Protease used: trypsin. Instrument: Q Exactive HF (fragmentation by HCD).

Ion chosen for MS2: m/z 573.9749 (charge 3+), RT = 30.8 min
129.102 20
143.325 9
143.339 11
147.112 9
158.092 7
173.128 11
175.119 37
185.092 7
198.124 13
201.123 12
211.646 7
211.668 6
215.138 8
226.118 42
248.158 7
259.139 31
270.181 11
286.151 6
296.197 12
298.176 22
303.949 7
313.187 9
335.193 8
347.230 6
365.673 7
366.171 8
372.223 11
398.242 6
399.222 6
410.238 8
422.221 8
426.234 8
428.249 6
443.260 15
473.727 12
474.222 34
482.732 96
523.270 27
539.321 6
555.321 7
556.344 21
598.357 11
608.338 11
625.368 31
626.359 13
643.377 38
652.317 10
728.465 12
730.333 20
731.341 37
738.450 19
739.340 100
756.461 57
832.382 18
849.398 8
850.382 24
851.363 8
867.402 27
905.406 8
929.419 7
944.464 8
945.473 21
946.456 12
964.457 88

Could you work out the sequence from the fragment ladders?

For precursor m/z 573.9749 and charge 3+: neutral mass 1718.903 Da.

From a start of water plus a proton (19.018), the y ions read from the C-terminal end:
y1 147.112: +128.094 = K
y2 248.158: +101.046 = T
y3 335.193: +87.035 = S
y4 422.221: +87.028 = S
y5 523.270: +101.049 = T
y6 652.317: +129.047 = E
y7 739.340: +87.023 = S
y8 867.402: +128.062 = Q
y9 964.457: +97.055 = P
Last y ion to MH+: 755.45 = residues not identified by this step

With a proton (1.007) as the starting point, the b ladder from the N-terminus reads:
b ion 443.260: +442.253 = residues not identified by this step
b ion 556.344: +113.084 = L/I
b ion 643.377: +87.033 = S
b ion 756.461: +113.084 = L/I

The steps fix {442.253}LSLPQSETSSTK, where a mass stands for residues that they leave open. I and L are not distinguished.

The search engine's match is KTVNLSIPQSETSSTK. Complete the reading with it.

KTVN weighs 442.254, for the gap of 442.253.
Calculated mass 1718.905 Da; observed 1718.903 Da.

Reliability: 0.99
Peaks accounted for:
147.112: y1
248.158: y2
335.193: y3
422.221: y4
523.270: y5
652.317: y6
739.340: y7
867.402: y8
964.457: y9
482.732: y9²⁺
443.260: b4
556.344: b5
643.377: b6
756.461: b7
129.102: y1-H2O
849.398: y8-H2O
850.382: y8-NH3
946.456: y9-H2O
473.727: y9-H2O²⁺
474.222: y9-NH3²⁺
426.234: b4-NH3
539.321: b5-NH3
625.368: b6-H2O
313.187: b6-H2O²⁺
738.450: b7-H2O
728.465: a7
173.128: internal TV-CO
198.124: internal PQ-CO
201.123: internal TV
226.118: internal PQ
298.176: internal SIP
428.249: internal TVNL